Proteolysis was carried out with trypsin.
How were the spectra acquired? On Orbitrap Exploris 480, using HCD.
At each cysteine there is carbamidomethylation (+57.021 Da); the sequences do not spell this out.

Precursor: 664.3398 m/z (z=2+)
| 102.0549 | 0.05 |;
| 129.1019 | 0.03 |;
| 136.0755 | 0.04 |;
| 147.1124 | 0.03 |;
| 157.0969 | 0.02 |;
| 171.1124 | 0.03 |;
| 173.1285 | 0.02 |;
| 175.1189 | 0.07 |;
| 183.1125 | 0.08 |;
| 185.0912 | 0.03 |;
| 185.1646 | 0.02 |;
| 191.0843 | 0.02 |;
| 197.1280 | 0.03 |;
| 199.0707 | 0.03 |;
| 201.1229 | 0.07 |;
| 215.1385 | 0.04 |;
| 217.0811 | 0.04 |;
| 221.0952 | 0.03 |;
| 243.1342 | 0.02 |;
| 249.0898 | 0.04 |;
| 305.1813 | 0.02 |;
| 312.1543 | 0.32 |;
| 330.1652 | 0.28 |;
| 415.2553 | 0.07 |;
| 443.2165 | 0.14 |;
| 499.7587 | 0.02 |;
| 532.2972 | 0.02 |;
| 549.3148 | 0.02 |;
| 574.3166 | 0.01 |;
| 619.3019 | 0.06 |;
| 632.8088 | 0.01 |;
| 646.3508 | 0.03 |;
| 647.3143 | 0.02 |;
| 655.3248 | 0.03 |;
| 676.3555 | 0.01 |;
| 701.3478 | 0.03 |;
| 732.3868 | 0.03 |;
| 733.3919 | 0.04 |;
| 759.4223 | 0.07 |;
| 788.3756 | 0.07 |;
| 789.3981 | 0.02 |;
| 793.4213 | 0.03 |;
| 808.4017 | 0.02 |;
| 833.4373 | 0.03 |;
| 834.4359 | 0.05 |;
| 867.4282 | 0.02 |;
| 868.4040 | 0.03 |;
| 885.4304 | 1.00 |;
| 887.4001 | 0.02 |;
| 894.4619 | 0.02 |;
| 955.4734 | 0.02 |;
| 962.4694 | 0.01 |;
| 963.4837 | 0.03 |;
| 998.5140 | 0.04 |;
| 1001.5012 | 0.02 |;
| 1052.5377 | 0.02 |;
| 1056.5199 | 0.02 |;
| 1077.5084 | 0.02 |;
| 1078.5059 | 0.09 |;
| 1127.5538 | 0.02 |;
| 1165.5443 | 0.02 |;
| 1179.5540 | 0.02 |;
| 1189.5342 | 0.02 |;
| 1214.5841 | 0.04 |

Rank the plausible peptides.
LSEIPSGFNAHR
Estimated confidence: secure, 99%
Also possible: none

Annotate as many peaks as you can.
885.4304 -> y8; 312.1543 -> b3-18; 330.1652 -> b3; 443.2165 -> y8^2; 183.1125 -> b2-18; 201.1229 -> b2; 175.1189 -> y1; 788.3756 -> y7; 102.0549 -> imm. E; 998.5140 -> y9; 1214.5841 -> y11; 217.0811 -> internal-SE; 215.1385 -> internal-EI-28; 868.4040 -> y8-17; 701.3478 -> y6; 199.0707 -> internal-SE-18; 185.0912 -> internal-PS; 655.3248 -> prec-18^2; 499.7587 -> y9^2; 173.1285 -> a2; 157.0969 -> internal-PS-28; 867.4282 -> y8-18; 1127.5538 -> y10; 243.1342 -> internal-EI

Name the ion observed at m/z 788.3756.
m/z 788.3756 is y7: the last 7 residues (SGFNAHR), charge 1+.

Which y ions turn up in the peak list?
y1, y6, y7, y8, y9, y10 and y11.